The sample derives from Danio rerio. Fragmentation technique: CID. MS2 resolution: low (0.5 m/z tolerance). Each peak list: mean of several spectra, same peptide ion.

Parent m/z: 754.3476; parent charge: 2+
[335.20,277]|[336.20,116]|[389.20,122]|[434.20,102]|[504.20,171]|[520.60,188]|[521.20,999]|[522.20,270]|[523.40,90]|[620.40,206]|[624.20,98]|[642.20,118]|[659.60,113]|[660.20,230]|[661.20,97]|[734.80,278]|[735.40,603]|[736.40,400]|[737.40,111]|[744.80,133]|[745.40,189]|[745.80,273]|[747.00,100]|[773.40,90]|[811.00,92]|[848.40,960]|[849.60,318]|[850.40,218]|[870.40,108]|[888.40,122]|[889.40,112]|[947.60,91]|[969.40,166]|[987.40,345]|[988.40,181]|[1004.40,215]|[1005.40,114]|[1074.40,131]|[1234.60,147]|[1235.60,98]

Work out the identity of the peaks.
521.20	y4
848.40	y7
735.40	y6
987.40	b9
849.60	y7 13C
335.20	y2
522.20	y4 13C
660.20	b6
1004.40	y9
620.40	y5
745.40	prec-H2O++
988.40	b9 13C
504.20	b4
969.40	b9-H2O
1234.60	y11
1074.40	b10
888.40	b8
389.20	b3
642.20	b6-H2O
1005.40	y9 13C
870.40	b8-H2O
434.20	y3
1235.60	y11 13C
661.20	b6 13C
947.60	y8
773.40	b7

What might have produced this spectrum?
{"C[Carbamidomethyl]LDDGVLDVSVC[Carbamidomethyl]R": 0.99}

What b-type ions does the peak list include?
b3, b4, b6, b7, b8, b9 and b10.